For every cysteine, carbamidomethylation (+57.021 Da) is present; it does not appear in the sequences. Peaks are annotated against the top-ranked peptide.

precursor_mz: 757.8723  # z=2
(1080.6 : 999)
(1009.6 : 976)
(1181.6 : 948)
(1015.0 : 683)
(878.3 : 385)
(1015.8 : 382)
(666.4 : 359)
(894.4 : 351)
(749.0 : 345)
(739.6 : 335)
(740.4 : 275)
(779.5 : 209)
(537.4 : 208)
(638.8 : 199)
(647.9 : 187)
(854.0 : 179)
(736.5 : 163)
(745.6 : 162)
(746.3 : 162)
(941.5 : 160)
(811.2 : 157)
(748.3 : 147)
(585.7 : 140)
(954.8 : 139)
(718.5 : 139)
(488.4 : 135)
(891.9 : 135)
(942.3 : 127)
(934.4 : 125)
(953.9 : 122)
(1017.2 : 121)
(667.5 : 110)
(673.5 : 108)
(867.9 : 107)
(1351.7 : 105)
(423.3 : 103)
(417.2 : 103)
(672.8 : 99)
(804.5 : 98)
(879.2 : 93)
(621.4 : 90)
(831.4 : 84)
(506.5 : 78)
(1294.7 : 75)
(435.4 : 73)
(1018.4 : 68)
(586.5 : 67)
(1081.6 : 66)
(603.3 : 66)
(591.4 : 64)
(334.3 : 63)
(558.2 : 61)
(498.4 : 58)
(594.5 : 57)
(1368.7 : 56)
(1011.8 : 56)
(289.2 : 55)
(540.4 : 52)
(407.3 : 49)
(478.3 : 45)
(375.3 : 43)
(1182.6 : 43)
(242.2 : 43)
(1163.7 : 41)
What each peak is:
423.3 → y3
537.4 → y4
666.4 → y5
779.5 → y6
894.4 → y7
1009.6 → y8
1080.6 → y9
1181.6 → y10
591.4 → y10^2+
1294.7 → y11
647.9 → y11^2+
1351.7 → y12
334.3 → b3
435.4 → b4
506.5 → b5
621.4 → b6
736.5 → b7
1368.7 → b12
242.2 → y2-H2O
1163.7 → y10-H2O
417.2 → b4-H2O
488.4 → b5-H2O
603.3 → b6-H2O
718.5 → b7-H2O
831.4 → b8-H2O
407.3 → a4
478.3 → a5
749.0 → precursor-H2O^2+
667.5 → y5 M+1
1081.6 → y9 M+1
1182.6 → y10 M+1
Possible sequences:
#1 YGLTADDIENYLK (prob. 99%)
Modified residues: none
Monoisotopic mass: 1513.7300 Da
Mass error: +0.0 ppm
Explained intensity: 55%
From protein: Acriflavin resistance protein (NWMN_2162, A0A0H3K9Y3)
Residues: 196-208
Taxon: Staphylococcus aureus
Precursor neutral mass: 1513.730 Da
Order not shown by the fragments: Y11-L12

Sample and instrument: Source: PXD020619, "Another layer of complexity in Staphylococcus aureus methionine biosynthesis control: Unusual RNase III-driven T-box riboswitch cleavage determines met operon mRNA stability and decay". Sample organism: Staphylococcus aureus subsp. aureus str. Newman. Experimental condition: strain: Newman; material: cells; medium: chemically defined medium without methionine; treatment: methionine addition after methionine deprivation; dose: 10 mM methionine. Proteins were digested with trypsin. Fragment tolerance: 0.5 m/z.